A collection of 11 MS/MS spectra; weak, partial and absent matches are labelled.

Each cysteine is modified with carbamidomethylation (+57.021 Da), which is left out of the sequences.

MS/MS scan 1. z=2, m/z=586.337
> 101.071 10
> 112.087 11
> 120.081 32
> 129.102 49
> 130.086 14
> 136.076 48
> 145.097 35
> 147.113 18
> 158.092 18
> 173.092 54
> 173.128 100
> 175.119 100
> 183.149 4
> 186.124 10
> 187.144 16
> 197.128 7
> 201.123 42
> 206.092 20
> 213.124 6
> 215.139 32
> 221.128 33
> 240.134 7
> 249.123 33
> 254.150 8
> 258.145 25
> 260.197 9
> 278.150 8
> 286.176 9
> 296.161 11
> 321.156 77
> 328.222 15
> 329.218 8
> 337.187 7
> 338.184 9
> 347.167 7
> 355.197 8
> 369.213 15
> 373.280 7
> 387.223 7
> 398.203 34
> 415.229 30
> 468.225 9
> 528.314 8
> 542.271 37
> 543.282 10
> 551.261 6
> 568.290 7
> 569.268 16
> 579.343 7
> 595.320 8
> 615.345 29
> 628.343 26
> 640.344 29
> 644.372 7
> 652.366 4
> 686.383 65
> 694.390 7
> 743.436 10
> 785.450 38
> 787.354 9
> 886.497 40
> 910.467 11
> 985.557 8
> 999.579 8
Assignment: unidentified

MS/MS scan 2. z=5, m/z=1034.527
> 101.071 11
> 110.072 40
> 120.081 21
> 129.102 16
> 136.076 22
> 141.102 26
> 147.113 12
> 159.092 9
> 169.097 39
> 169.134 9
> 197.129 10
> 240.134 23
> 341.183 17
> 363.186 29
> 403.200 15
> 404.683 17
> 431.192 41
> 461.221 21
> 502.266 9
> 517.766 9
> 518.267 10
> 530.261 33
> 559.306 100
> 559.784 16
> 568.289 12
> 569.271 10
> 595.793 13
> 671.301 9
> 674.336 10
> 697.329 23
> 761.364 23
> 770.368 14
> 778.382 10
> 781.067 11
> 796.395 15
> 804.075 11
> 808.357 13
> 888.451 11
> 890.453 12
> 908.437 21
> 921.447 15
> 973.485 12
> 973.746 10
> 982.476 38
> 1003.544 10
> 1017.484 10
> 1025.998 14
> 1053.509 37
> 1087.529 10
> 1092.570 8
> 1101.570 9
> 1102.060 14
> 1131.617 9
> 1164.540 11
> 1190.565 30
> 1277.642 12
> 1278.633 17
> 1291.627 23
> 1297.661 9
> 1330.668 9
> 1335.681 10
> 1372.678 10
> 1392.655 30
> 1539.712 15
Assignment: not identified

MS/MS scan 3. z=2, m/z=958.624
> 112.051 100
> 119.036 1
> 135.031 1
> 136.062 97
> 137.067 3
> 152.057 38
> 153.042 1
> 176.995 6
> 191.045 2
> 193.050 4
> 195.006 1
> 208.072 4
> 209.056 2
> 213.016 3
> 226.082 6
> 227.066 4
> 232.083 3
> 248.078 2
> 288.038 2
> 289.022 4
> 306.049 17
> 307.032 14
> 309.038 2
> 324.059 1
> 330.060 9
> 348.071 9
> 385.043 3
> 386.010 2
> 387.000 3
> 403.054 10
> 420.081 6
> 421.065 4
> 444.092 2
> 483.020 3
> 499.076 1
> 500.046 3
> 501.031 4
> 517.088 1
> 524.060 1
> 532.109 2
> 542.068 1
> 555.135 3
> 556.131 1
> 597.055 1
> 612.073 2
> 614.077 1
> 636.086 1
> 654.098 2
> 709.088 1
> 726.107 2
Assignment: no confident match

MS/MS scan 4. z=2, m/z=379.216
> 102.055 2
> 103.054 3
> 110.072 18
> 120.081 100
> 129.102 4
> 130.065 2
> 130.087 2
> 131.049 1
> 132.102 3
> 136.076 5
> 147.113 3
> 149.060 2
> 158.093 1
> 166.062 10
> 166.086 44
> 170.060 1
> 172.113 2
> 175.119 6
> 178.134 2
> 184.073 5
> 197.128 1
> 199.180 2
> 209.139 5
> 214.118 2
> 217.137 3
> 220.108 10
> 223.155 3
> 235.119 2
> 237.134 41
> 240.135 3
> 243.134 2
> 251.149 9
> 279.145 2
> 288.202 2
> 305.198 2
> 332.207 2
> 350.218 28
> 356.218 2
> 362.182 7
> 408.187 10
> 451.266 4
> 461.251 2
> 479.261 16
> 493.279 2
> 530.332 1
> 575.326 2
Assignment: unknown

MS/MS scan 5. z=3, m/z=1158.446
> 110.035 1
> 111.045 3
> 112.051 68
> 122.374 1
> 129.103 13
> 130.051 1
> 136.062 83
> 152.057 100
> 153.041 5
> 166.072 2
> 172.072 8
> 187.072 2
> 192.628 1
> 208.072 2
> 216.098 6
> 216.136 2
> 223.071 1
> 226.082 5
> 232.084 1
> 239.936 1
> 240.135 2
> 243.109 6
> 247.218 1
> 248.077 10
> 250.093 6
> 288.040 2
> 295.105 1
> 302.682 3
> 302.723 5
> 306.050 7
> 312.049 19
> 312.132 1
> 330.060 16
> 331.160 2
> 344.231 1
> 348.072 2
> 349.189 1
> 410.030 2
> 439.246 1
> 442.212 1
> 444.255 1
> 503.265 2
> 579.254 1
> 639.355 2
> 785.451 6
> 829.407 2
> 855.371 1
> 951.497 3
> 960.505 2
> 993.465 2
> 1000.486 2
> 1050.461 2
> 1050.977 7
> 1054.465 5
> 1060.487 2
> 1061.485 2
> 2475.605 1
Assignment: none found

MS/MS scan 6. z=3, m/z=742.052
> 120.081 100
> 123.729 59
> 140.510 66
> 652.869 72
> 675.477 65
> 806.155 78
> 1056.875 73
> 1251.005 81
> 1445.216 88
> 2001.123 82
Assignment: unassigned

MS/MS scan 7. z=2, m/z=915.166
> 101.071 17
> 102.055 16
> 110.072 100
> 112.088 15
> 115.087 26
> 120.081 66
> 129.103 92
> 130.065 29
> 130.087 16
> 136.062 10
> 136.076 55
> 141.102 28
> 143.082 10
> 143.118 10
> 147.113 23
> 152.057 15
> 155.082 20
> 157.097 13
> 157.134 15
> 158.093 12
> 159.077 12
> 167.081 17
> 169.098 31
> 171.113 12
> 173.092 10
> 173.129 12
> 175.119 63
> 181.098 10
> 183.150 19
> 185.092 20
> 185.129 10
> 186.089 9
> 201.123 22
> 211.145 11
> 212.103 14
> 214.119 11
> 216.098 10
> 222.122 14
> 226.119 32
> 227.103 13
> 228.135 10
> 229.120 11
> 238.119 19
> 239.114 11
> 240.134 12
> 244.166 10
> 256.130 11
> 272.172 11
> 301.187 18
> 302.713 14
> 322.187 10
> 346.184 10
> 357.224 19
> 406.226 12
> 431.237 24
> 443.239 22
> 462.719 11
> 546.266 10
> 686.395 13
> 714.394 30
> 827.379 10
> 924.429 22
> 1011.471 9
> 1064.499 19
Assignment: unassigned

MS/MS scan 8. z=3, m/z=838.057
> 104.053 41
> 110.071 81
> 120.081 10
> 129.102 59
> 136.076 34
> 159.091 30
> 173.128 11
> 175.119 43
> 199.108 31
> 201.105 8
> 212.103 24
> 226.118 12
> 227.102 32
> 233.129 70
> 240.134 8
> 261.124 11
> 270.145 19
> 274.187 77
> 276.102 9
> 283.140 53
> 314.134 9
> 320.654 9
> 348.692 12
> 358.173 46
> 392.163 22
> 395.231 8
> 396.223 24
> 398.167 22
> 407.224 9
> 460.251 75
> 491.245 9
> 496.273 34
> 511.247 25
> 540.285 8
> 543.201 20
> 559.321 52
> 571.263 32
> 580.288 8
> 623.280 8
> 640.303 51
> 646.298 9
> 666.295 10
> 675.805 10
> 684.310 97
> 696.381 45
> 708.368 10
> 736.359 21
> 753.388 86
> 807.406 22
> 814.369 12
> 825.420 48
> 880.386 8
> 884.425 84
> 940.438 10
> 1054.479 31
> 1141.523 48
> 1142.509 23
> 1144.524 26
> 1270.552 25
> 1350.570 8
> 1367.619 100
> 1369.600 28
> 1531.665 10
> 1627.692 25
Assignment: not identified

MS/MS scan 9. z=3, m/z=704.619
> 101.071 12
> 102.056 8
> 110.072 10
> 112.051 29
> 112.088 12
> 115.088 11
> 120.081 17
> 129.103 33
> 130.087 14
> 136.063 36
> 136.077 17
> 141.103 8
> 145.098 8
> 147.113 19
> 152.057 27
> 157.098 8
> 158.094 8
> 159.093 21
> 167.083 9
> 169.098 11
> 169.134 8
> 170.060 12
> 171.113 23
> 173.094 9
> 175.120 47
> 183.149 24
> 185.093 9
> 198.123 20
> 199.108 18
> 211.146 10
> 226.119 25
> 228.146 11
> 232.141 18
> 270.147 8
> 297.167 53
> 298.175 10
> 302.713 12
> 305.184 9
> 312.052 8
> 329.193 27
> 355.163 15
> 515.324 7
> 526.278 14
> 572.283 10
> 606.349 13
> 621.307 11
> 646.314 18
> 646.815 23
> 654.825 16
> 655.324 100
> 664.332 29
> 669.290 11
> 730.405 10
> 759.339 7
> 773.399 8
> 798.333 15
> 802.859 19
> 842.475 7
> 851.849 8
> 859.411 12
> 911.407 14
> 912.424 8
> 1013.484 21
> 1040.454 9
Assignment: TPLSSFTSNRS[Phospho]DDGAS[Phospho]PGR
Match probability: 0.15
Next best: TPLSS[Phospho]FTSNRSDDGAS[Phospho]PGR [0.10]; TPLS[Phospho]SFTSNRSDDGAS[Phospho]PGR [0.05]
Fragment matches, taking the likeliest candidate:
112.088  imm R-NH3
120.081  imm F
158.094  y1-NH3
171.113  a2
175.120  y1
199.108  b2
232.141  y2
329.193  y3
526.278  y6-H3PO4
851.849  y16-H3PO4++

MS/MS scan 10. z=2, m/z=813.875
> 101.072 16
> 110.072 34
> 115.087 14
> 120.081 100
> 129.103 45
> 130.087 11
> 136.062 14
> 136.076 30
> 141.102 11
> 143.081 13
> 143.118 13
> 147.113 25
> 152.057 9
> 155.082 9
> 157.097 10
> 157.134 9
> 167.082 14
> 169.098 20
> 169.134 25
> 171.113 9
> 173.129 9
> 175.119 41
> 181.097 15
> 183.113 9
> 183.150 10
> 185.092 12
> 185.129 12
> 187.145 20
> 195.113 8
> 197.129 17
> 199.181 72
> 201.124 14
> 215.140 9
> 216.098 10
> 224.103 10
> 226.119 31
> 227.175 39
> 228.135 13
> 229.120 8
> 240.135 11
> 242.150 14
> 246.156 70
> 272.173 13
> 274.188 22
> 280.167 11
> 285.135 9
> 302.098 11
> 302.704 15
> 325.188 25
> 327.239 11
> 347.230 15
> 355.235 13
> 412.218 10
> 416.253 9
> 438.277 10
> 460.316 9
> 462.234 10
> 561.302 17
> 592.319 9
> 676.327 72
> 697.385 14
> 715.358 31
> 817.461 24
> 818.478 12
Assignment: no confident match

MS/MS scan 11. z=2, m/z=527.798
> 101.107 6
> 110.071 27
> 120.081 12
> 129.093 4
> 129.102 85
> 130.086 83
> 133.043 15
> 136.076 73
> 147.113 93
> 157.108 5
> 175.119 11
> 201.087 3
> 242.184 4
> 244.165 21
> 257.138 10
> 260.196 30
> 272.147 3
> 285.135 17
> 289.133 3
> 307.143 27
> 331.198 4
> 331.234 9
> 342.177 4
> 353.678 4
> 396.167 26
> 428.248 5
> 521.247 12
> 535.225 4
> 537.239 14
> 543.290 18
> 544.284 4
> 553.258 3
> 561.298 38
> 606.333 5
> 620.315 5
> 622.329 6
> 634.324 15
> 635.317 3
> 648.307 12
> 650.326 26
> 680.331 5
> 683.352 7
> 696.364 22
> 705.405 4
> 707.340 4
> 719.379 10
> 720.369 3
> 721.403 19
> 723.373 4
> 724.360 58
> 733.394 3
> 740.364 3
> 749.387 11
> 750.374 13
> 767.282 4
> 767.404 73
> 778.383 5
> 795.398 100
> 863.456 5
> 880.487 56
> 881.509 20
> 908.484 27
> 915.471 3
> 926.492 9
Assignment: RTTTTYALK
Match probability: 0.75
Fragment matches:
101.107  imm K
129.102  y1-H2O
130.086  y1-NH3
136.076  imm Y
147.113  y1
242.184  y2-H2O
260.196  y2
272.147  b5-H2O++
331.234  y3
342.177  b3-NH3
353.678  b6-H2O++
543.290  b5-H2O
561.298  b5
696.364  a6
707.340  b6-NH3
724.360  b6
767.404  a7
795.398  b7
880.487  a8
908.484  b8

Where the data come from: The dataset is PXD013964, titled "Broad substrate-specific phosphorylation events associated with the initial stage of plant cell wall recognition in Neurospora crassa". Sample: Neurospora crassa. The protease here was trypsin. Acquisition instrument: Q Exactive.